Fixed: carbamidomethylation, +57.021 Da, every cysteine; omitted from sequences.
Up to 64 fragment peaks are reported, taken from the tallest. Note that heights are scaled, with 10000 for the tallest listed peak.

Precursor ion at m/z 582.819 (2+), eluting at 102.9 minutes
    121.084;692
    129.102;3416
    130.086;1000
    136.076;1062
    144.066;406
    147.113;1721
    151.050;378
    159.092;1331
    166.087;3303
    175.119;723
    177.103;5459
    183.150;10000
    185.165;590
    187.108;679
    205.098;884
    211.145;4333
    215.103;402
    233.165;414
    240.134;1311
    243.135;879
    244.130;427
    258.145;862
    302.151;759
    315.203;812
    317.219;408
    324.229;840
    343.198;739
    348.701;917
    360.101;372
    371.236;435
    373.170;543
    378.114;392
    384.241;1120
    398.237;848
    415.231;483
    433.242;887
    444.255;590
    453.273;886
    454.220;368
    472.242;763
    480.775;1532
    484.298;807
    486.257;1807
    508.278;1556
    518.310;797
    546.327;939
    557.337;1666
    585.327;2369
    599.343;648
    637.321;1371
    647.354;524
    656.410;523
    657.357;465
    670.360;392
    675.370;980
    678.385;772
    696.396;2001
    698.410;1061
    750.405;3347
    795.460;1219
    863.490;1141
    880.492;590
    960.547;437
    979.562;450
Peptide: GFPIIEKDVF (99%)
Calculated monoisotopic mass: 1163.6227 Da
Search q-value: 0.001
Precursor neutral mass: 1163.623 Da
Order not fixed by the main ion series: G1-F2, K7-V9
Annotated peaks: a2 at 177.103 | y6 at 750.405 | y1 at 166.087 | int(PIIEKD) at 696.396 | int(IEKD) at 486.257 | y4 at 508.278 | y8 2+ at 480.775 | y5 at 637.321 | y7 at 863.490 | int(PIIE) at 453.273 | b2 at 205.098 | int(PII) at 324.229 | int(EKDV) at 472.242 | b3 at 302.151 | int(KDV) at 343.198 | int(EKD) at 373.170 | b4 at 415.231 | b6 at 657.357 | y8 at 960.547

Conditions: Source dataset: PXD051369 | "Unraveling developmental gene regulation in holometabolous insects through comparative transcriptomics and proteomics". The specimen is from Bombyx mori. Sample details: material: whole animal; time: egg, freshly laid (white); stage: egg. Peptides were generated by digestion with trypsin. Spectra were acquired by HCD fragmentation; the instrument was Orbitrap Exploris 480.